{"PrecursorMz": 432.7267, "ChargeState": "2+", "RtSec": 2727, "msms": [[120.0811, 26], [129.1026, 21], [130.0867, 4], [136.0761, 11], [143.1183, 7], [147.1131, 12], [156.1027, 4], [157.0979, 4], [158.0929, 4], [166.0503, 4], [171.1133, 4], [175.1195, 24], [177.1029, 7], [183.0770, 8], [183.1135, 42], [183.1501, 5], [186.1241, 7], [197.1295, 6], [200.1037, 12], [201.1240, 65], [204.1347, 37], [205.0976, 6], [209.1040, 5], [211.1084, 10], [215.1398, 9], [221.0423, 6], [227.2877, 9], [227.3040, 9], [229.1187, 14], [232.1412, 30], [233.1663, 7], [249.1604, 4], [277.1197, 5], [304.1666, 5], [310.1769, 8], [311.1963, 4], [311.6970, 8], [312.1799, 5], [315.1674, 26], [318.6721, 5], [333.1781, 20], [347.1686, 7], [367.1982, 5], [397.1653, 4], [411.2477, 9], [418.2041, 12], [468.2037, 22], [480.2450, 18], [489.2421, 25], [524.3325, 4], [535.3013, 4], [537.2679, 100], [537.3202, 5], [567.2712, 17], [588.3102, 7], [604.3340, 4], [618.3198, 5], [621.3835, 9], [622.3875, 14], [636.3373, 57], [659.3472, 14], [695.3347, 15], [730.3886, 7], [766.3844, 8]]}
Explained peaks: {"y5+": 537.2679, "a2+": 201.1240, "y6+": 636.3373, "y2+": 204.1347, "y3-H2O+": 315.1674, "Imm-F": 120.0811, "y1-H2O+": 129.1026, "y3+": 333.1781, "y4+": 480.2450, "b2+": 229.1187, "y1+": 147.1131, "b2-H2O+": 211.1084, "b3-H2O+": 310.1769, "internal GF-CO": 177.1029, "y2-H2O+": 186.1241, "internal GF": 205.0976, "y6-H2O+": 618.3198, "internal VGF": 304.1666, "y6++": 318.6721, "internal FE": 277.1197, "b4-H2O+": 367.1982, "internal VG": 157.0979, "y1-NH3+": 130.0867}
Possible sequences:
  EVVGFEGK (prob. 0.99)
Modifications: none
Calculated mass: 863.4389 Da
Precursor mass error: -0.0 ppm
Bond coverage: 6 of 7

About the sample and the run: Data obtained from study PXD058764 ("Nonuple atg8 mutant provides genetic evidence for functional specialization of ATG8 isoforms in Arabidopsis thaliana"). Derived from Arabidopsis thaliana. Sample details: strain: Col-0; material: seedlings, 7-day-old; extract: streptavidin pull-down of biotinylated proteins, on-bead trypsin digest. Digestion of the proteins employed trypsin. Tandem mass spectra were obtained on Orbitrap Exploris 480 by means of HCD fragmentation.